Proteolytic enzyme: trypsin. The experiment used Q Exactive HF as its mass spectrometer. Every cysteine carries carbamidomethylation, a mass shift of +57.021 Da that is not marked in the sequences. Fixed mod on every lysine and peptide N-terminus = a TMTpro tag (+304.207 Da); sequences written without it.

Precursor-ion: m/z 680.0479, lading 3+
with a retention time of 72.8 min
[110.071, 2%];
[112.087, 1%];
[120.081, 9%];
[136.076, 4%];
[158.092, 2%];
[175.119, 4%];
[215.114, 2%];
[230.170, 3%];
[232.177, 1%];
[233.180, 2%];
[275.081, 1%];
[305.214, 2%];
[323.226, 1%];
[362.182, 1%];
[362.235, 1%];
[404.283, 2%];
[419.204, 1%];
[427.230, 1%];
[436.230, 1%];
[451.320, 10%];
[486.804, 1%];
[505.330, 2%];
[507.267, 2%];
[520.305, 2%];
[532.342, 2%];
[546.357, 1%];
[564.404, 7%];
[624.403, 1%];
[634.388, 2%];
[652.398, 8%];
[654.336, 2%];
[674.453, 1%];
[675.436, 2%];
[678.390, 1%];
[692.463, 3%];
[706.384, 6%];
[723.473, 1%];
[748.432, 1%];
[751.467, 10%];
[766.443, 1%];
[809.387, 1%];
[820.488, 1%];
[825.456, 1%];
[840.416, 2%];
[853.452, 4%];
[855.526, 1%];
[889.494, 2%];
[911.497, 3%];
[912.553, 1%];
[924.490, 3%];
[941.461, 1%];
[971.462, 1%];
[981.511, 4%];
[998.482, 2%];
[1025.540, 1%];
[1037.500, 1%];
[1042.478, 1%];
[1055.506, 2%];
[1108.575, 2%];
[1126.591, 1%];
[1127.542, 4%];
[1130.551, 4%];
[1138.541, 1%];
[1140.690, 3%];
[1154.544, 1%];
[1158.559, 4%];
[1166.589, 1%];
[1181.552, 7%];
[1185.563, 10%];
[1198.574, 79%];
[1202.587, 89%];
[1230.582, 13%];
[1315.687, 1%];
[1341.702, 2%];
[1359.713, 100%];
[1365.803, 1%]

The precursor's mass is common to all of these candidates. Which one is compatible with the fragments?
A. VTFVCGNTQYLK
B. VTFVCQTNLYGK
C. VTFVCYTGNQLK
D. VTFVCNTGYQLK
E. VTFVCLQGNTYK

D

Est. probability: 99%
What each peak is: 120.081 [imm F], 136.076 [imm Y], 305.214 [whole tag], 404.283 [b1], 451.320 [y1], 505.330 [b2], 564.404 [y2], 624.403 [a3], 634.388 [b3-H2O], 652.398 [b3], 674.453 [y3-H2O], 675.436 [y3-NH3], 692.463 [y3], 723.473 [a4], 751.467 [b4], 855.526 [y4], 911.497 [b5], 912.553 [y5], 1025.540 [b6], 1108.575 [b7-H2O], 1126.591 [b7], 1166.589 [b8-NH3]
Probable second peptide in the scan: IAGVEDIDIQANSAYR (3+, m/z 680.36): 175.119 [y1], 546.357 [b3], 809.387 [y7], 889.494 [b6], 1037.500 [y9]